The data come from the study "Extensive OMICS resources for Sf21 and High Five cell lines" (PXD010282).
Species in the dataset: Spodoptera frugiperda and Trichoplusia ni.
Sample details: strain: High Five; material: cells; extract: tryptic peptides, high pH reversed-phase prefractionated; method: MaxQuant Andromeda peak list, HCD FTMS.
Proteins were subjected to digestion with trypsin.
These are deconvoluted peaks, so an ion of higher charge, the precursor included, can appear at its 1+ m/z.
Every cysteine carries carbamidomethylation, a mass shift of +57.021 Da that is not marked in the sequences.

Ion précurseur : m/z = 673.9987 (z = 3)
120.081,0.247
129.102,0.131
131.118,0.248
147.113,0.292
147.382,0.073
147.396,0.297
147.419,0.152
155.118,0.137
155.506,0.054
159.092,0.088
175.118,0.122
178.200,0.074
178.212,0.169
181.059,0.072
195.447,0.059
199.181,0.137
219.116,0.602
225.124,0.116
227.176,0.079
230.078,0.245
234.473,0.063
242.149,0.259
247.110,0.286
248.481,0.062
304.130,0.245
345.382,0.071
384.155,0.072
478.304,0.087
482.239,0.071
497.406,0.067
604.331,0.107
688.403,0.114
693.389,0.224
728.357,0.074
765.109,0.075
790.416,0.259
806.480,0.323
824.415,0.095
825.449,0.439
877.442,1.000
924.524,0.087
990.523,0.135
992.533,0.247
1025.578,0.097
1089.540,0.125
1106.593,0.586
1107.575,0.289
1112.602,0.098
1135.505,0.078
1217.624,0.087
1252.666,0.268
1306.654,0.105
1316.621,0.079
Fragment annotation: 175.118 -> y1+; 688.403 -> y6+; 825.449 -> y7+; 924.524 -> y8+; 1025.578 -> y9+; 1112.602 -> y10+; 247.110 -> b2+; 304.130 -> b3+; 1252.666 -> y12-CH4SO+; 219.116 -> a2+
Rank 1: M(+15.99)VGVDSVGM(+15.99)STVHEVITAR [probable]
Mods: oxidation on M1 and oxidation on M9
Formula: C83H142N24O30S2
Mass error: -1.1 ppm
Backbone bonds with an ion: 8 of 18
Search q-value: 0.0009
Source protein: Purine nucleoside phosphorylase (LOC113496055, A0A7E5VS26)
Position in protein: 252-270
Measured neutral mass: 2018.974 Da